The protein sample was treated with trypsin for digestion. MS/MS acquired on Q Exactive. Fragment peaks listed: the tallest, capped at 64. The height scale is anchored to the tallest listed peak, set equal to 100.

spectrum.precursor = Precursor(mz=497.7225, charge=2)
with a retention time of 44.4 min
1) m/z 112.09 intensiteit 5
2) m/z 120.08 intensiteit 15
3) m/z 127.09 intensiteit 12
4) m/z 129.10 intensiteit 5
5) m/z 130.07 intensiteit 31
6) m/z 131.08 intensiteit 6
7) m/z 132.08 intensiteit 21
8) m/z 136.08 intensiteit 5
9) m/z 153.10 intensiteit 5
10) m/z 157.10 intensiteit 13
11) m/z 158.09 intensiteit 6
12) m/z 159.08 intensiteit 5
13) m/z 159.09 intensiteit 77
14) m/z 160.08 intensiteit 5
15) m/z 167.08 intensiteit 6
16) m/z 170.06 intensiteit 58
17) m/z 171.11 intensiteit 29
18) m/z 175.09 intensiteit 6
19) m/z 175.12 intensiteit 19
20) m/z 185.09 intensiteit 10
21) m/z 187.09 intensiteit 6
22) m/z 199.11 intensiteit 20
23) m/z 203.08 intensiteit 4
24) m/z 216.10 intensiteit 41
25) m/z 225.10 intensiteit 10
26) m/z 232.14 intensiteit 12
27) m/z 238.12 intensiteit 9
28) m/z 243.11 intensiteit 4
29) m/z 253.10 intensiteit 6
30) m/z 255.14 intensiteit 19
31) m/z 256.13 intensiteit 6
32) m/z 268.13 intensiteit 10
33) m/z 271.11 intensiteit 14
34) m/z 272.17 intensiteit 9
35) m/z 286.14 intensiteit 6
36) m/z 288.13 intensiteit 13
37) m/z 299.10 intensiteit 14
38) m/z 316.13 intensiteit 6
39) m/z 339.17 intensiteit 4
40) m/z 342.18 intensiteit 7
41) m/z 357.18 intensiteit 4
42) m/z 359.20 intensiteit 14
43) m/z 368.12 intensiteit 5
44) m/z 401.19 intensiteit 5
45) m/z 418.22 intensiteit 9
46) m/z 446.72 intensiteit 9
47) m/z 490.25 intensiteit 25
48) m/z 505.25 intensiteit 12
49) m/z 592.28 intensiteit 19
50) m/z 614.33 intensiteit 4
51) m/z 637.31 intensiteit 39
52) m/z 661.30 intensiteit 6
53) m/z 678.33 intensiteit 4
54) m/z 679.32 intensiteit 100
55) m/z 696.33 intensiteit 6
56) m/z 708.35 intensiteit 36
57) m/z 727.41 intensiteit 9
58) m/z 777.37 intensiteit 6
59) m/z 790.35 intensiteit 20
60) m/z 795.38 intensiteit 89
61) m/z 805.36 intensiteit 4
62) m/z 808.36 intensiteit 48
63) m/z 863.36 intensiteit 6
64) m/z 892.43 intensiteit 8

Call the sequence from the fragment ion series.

Taking the precursor at m/z 497.7225 with its charge of 2+, we get a neutral mass of 993.430 Da.

Reading the y ions from the C-terminus, with water plus a proton (19.018) as the start:
y1 175.12: +156.10 = R
y2 232.14: +57.02 = G
y3 418.22: +186.08 = W
y4 505.25: +87.03 = S
y5 592.28: +87.03 = S
y6 679.32: +87.04 = S
y7 808.36: +129.04 = E
The gap from the last y ion to the whole peptide (MH+) is 186.08, which corresponds to W

Spectrum assigned to WESSSWGR (calc. 993.430 Da).

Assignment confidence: firm, 99%
Matched peaks: 112.09: Imm-R-NH3, 158.09: y1-NH3, 159.09: Imm-W, 175.12: y1, 232.14: y2, 288.13: a2, 316.13: b2, 401.19: y3-NH3, 418.22: y3, 505.25: y4, 592.28: y5, 661.30: y6-H2O, 679.32: y6, 790.35: y7-H2O, 808.36: y7